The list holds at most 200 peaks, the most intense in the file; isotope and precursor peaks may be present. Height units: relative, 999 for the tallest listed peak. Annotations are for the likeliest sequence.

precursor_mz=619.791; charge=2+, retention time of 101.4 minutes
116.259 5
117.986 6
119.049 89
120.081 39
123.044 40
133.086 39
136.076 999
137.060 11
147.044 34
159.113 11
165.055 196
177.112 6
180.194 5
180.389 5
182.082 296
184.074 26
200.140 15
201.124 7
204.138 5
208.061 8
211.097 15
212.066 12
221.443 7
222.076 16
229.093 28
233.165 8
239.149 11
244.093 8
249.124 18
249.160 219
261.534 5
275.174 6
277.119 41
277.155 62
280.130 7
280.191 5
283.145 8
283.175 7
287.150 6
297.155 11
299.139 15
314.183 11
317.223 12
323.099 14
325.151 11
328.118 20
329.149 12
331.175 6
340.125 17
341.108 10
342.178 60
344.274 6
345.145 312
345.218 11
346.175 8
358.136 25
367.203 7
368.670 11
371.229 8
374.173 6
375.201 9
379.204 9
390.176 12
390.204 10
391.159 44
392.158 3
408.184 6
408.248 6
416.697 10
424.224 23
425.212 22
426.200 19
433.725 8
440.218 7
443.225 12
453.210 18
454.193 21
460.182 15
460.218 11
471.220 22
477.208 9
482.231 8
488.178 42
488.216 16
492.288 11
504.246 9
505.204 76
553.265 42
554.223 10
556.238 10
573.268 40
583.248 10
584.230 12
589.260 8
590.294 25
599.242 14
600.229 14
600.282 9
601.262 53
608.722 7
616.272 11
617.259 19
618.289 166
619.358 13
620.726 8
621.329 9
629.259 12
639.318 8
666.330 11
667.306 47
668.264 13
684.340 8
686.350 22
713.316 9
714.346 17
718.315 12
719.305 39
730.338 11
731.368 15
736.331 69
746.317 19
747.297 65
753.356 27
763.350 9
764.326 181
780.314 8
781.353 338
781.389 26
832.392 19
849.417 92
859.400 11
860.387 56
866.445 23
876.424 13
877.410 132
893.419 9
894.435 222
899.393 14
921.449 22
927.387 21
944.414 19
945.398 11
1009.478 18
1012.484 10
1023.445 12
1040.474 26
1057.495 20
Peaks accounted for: 182.082 [y1 +Y]; 345.145 [y2 +Y]; 277.155 [b2 +YI]; 424.224 [b3 +F]; 553.265 [b4 +E]; 667.306 [b5 +N]; 781.353 [b6 +N]; 894.435 [b7 +I]; 1057.495 [b8 +Y]; 440.218 [y3-H2O]; 944.414 [y7-H2O]; 945.398 [y7-NH3]; 764.326 [b6-NH3]; 876.424 [b7-H2O]; 877.410 [b7-NH3]; 1040.474 [b8-NH3]; 249.160 [a2]; 639.318 [a5]; 753.356 [a6]; 866.445 [a7]; 229.093 [int(NN)]; 244.093 [int(EN)]; 249.124 [int(FE-CO)]; 277.119 [int(FE)]; 340.125 [int(ENN-H2O)]; 342.178 [int(NNI)]; 358.136 [int(ENN)]; 390.204 [int(IFE)]; 391.159 [int(FEN)]; 471.220 [int(ENNI)]; 504.246 [int(IFEN)]; 505.204 [int(FENN)]; 120.081 [imm. F]; 136.076 [imm. Y]
Top candidate: YIFENNIYY
ID confidence: near certain
Close rivals: none
Calculated mass: 1237.5655 Da; Backbone bonds with an ion: 7 of 8; Source protein: Inactive dipeptidyl peptidase 10 (DPP10, Q8N608); Order not fixed by the main ion series: Y1-I2

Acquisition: The sample derives from Homo sapiens. These are peptides measured without any protease digest. The measurements were made on Orbitrap Ascend.